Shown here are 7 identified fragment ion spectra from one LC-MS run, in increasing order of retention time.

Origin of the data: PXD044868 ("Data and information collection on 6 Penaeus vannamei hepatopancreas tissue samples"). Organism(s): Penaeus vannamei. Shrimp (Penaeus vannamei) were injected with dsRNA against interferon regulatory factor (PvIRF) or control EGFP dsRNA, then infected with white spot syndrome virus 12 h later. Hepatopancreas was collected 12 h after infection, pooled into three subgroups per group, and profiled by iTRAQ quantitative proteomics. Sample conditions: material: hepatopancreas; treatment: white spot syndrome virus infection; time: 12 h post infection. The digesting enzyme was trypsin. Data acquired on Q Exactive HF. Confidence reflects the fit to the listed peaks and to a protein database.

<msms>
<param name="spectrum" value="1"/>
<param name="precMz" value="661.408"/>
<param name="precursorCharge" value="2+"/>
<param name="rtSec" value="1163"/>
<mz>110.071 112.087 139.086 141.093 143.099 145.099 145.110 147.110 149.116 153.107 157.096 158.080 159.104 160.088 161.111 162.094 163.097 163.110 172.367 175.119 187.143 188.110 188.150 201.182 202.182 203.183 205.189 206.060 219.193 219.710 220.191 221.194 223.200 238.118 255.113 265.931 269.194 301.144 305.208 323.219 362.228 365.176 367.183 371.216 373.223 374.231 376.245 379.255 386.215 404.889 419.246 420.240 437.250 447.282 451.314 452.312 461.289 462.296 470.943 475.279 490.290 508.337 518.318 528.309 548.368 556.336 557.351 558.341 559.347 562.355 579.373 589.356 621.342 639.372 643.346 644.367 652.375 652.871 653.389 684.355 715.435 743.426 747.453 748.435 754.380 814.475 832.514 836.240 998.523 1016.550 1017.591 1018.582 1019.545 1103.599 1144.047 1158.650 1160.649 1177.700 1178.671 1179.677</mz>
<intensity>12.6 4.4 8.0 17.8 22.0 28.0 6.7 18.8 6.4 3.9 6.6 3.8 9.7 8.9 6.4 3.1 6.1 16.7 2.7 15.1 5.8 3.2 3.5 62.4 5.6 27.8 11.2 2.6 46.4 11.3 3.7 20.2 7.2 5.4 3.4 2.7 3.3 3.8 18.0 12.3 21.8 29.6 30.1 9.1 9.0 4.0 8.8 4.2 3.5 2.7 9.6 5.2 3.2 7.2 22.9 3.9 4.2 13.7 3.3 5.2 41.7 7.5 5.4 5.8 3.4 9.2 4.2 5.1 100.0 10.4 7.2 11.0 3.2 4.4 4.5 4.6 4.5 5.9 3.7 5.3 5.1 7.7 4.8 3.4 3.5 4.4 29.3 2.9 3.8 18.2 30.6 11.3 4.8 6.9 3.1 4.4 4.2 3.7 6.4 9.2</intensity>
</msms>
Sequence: (itraq8)-GQPGVAGK(itraq8)
How sure: 95%
Ions assigned: 362.228 (b1), 451.314 (y1), 462.296 (a2), 490.290 (b2), 508.337 (y2), 559.347 (a3), 562.355 (y3-NH3), 579.373 (y3), 644.367 (b4), 715.435 (a5), 743.426 (b5), 814.475 (b6), 832.514 (y6)

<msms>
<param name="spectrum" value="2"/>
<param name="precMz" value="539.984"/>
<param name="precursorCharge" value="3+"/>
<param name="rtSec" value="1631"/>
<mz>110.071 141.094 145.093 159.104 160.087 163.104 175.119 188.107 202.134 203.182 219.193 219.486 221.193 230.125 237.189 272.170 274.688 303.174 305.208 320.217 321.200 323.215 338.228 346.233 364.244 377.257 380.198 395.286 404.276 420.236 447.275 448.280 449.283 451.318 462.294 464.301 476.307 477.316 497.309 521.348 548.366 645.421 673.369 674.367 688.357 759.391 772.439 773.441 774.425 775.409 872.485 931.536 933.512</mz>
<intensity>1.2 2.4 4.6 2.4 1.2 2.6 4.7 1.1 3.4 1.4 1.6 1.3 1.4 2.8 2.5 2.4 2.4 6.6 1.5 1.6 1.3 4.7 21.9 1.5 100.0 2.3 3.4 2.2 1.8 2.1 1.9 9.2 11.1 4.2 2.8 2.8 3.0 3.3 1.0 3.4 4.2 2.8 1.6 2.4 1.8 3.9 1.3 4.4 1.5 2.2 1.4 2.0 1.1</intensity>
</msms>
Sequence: (itraq8)-DGPNALTPPK(itraq8)
How sure: 90%
Ions assigned: 274.688 (y2++), 323.215 (y3++), 420.236 (b1), 451.318 (y1), 548.366 (y2), 645.421 (y3), 688.357 (b4), 759.391 (b5), 872.485 (b6)

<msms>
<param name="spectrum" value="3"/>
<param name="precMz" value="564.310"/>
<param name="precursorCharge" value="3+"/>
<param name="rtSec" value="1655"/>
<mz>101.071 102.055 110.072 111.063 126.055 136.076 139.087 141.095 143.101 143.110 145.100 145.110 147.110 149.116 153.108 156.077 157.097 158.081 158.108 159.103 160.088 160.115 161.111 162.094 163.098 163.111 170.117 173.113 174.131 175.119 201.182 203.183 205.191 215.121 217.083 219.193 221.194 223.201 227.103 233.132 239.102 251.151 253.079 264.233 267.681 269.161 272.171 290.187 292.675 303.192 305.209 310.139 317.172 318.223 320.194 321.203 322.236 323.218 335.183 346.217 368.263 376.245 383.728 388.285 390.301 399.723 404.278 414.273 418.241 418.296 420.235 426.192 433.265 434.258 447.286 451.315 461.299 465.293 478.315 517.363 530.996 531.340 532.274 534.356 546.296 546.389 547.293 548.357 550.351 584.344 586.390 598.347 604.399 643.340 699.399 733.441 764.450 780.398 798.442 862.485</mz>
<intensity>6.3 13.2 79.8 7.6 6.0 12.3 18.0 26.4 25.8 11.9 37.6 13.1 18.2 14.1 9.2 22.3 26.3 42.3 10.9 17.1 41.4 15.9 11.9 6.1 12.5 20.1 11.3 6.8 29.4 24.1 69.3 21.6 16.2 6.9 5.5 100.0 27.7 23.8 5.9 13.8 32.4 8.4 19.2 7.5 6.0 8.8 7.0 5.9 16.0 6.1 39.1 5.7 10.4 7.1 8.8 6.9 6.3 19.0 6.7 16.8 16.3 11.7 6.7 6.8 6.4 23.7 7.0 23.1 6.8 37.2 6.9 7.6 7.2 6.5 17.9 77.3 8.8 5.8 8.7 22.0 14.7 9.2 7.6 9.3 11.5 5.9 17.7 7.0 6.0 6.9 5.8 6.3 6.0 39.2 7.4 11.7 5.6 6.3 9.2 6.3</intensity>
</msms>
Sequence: (itraq8)-AAHVDLHPEIER
How sure: 90%
Ions assigned: 102.055 (E immonium), 110.072 (H immonium), 175.119 (y1), 292.675 (b3++), 376.245 (b1), 399.723 (b5++), 447.286 (b2), 584.344 (b3), 643.340 (y5), 780.398 (y6), 798.442 (b5)

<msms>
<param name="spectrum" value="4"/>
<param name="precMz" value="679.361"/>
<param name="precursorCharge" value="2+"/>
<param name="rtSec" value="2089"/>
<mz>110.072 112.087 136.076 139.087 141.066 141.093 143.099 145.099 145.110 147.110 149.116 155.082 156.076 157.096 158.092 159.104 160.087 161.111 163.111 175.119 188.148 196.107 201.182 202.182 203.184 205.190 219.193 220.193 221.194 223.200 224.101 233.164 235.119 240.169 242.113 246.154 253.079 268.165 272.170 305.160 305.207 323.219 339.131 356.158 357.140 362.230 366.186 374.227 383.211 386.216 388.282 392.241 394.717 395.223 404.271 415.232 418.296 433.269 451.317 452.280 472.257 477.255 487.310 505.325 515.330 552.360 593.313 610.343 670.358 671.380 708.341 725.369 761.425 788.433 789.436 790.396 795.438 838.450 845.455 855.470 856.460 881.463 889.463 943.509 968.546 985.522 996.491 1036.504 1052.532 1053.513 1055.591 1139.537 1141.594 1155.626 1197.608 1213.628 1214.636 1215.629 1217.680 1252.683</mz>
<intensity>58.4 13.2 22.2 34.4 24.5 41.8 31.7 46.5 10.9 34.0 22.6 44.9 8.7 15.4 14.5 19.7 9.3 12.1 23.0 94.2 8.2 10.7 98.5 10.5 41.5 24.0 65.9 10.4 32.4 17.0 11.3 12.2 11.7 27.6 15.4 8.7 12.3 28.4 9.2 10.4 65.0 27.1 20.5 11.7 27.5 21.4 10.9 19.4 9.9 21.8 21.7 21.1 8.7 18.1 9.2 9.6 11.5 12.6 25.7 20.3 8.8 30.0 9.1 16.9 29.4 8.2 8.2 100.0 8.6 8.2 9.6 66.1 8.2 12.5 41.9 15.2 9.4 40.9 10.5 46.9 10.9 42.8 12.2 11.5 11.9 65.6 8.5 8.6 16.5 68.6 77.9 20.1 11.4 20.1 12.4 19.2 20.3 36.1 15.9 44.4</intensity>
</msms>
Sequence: (itraq8)-GDQGQVFFR
How sure: 90%
Ions assigned: 112.087 (R-NH3 immonium), 158.092 (y1-NH3), 175.119 (y1), 305.160 (y2-NH3), 362.230 (b1), 477.255 (b2), 670.358 (p-H2O++), 790.396 (b5), 881.463 (y7), 889.463 (b6), 996.491 (y8)

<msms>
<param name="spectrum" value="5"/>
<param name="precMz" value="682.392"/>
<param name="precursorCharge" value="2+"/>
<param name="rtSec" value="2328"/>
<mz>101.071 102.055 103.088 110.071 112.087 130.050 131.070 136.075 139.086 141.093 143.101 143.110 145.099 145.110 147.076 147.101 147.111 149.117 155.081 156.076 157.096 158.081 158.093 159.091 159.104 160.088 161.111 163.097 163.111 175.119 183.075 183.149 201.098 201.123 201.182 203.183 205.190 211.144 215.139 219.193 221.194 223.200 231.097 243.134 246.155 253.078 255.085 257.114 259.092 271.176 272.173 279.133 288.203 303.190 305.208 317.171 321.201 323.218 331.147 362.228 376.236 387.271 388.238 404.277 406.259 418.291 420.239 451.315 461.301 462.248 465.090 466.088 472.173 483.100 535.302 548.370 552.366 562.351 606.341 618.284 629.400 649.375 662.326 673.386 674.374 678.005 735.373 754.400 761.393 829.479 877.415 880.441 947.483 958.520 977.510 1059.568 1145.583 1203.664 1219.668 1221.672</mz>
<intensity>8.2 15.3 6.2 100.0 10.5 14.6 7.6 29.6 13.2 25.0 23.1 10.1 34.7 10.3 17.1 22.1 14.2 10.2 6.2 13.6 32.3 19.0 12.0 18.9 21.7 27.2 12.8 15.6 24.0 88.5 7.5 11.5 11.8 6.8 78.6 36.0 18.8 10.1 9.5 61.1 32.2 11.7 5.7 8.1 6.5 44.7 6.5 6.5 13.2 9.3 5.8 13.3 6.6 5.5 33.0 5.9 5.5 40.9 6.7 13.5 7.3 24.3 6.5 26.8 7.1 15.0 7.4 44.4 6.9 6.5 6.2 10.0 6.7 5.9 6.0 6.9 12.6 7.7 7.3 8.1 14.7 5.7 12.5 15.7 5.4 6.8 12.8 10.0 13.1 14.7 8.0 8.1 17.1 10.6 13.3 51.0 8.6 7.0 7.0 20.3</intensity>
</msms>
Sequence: (itraq8)-TEAELEVLR
How sure: 90%
Ions assigned: 102.055 (E immonium), 112.087 (R-NH3 immonium), 158.093 (y1-NH3), 175.119 (y1), 271.176 (y2-NH3), 288.203 (y2), 387.271 (y3), 406.259 (b1), 535.302 (b2), 606.341 (b3), 629.400 (y5), 673.386 (p-H2O++), 829.479 (y7), 958.520 (y8), 977.510 (b6)

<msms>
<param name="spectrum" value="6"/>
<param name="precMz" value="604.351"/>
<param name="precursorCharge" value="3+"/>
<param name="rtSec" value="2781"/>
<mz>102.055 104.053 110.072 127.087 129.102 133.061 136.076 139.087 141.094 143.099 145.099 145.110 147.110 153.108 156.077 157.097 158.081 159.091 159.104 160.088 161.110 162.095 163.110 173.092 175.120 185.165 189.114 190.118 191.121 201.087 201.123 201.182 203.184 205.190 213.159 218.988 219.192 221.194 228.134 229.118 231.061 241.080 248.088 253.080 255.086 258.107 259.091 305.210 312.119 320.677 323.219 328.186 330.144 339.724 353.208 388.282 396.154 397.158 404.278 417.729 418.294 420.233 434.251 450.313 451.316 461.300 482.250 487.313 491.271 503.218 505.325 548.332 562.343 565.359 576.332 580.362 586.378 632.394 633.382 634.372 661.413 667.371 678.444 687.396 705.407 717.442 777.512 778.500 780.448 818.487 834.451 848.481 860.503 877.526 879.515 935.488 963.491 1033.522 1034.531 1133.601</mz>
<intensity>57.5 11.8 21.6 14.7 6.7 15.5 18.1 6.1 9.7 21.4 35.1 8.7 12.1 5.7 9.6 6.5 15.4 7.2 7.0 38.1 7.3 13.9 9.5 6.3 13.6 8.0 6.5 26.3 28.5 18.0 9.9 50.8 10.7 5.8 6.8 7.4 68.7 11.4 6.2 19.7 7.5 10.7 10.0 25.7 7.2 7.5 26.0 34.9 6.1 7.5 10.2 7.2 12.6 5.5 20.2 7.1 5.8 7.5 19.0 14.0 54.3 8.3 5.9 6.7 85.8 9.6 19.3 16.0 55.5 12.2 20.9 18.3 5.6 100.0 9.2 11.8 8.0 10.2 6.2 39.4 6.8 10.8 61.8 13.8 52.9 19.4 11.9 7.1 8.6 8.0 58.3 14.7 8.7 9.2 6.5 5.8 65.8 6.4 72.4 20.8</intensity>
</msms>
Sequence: (itraq8)-LSEAEEAVLNK(itraq8)
How sure: 99%
Ions assigned: 102.055 (E immonium), 305.210 (intact tag), 339.724 (y3++), 418.294 (b1), 451.316 (y1), 487.313 (b2-H2O), 505.325 (b2), 548.332 (y2-NH3), 565.359 (y2), 634.372 (b3), 661.413 (y3-NH3), 678.444 (y3), 687.396 (b4-H2O), 705.407 (b4), 777.512 (y4), 834.451 (b5), 963.491 (b6), 1034.531 (b7), 1133.601 (b8)

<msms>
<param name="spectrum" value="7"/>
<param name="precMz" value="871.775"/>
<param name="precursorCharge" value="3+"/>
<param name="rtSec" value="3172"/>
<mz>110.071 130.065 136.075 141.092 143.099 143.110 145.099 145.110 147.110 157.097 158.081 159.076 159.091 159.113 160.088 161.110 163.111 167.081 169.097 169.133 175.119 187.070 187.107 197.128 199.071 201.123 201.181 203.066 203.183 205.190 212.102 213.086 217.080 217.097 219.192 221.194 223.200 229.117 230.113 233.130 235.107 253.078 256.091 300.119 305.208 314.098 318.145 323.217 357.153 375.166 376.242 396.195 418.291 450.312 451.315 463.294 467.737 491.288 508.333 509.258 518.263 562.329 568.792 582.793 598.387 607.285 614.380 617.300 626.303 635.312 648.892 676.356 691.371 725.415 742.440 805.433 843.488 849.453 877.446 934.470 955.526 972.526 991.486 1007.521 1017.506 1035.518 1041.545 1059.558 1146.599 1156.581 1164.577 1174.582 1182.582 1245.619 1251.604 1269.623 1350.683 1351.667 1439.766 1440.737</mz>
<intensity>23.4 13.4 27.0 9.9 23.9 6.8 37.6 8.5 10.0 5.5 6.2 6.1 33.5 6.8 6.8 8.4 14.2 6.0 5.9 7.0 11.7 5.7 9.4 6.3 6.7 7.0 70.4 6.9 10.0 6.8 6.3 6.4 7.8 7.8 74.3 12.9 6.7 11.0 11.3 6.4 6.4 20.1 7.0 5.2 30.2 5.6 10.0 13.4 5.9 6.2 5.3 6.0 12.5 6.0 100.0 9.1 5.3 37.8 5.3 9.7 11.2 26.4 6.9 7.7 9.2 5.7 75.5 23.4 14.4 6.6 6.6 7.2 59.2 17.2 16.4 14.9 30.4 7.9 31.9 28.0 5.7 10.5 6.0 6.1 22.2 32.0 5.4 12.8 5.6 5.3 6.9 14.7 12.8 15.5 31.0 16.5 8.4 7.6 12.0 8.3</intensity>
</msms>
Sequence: (itraq8)-WAEWGTFSVADSETQYK(itraq8)
How sure: 99%
Ions assigned: 136.075 (Y immonium), 159.076 (int GT), 159.091 (W immonium), 159.113 (int SV-CO), 169.097 (int SV-H2O), 187.070 (int AD), 187.107 (int SV), 199.071 (int SE-H2O), 203.066 (int DS), 212.102 (int TQ-H2O), 217.080 (int SE), 217.097 (int FS-H2O), 230.113 (int TQ), 235.107 (int FS), 451.315 (y1), 463.294 (a1), 491.288 (b1), 562.329 (b2), 614.380 (y2), 691.371 (b3), 725.415 (y3-NH3), 742.440 (y3), 843.488 (y4), 849.453 (a4), 877.446 (b4), 934.470 (b5), 972.526 (y5), 1007.521 (a6), 1017.506 (b6-H2O), 1035.518 (b6), 1041.545 (y6-H2O), 1059.558 (y6), 1156.581 (y7-H2O), 1164.577 (b7-H2O), 1174.582 (y7), 1182.582 (b7), 1245.619 (y8), 1251.604 (b8-H2O), 1269.623 (b8), 1350.683 (b9-H2O)